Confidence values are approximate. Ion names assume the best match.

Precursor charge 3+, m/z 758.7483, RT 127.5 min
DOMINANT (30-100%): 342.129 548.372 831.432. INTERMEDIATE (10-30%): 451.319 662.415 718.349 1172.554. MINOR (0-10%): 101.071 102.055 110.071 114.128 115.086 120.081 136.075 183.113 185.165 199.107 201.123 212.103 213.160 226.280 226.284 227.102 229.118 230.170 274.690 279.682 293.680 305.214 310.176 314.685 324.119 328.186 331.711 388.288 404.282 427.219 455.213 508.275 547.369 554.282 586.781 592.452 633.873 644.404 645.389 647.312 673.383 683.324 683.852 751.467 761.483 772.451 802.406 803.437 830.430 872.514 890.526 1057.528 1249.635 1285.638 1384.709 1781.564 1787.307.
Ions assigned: 451.319 y1 +K(tmtpro), 548.372 y2 +P, 274.690 y2^2+, 662.415 y3 +N, 331.711 y3^2+, 761.483 y4 +V, 890.526 y5 +E, 404.282 b1 +(tmtpro)-V, 647.312 b2 +Y(ph), 718.349 b3 +A, 831.432 b4 +L, 1057.528 b6 +PE, 1172.554 b7 +D, 1285.638 b8 +L, 1384.709 b9 +V, 644.404 y3-H2O, 645.389 y3-NH3, 872.514 y5-H2O, 803.437 a4, 185.165 int LV-CO, 199.107 int PE-CO, 201.123 int DL-CO, 212.103 int NP, 213.160 int LV, 227.102 int PE, 229.118 int DL, 324.119 int PED-H2O, 328.186 int DLV, 342.129 int PED, 455.213 int LPED, 554.282 int PEDLV, 683.324 int PEDLVE, 102.055 Imm-E, 136.075 Imm-Y, 305.214 intact tag
Best match: (tmtpro)-VY(ph)ALPEDLVEVNPK(tmtpro)
Chance of being right: 0.99
Modifications: a TMTpro tag on the N-terminus, phosphorylation on Y2 and a TMTpro tag on K14; Chemical formula: C89[13C]14H167N18[15N]4O32P; Error: +1.1 ppm; Explained intensity: 84%; Source protein: Plastin-2 (LCP1, P13796); Location: 597-610; Precursor neutral mass: 2273.223 Da; Residues the ladder does not order: P5-E6

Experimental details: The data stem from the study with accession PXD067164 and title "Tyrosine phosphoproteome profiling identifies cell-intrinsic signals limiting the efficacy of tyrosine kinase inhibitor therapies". The origin of the sample is Homo sapiens. Tyrosine phosphoproteome profiling of tyrosine kinase-driven non-small cell lung cancer cell lines that are tolerant or sensitive to genotype-matched kinase inhibitors (MET, ALK, EGFR), comparing basal and inhibitor-treated phosphotyrosine signaling. Each run is one TMTpro multiplex combining several cell lines and treatment conditions for one driver kinase. Sample conditions: material: cultured cancer cells; medium: RPMI-1640 with 10% FBS; extract: phosphotyrosine peptide immunoprecipitation then Fe-NTA enrichment. The protease here was trypsin. Measured on Orbitrap Exploris 480 (HCD).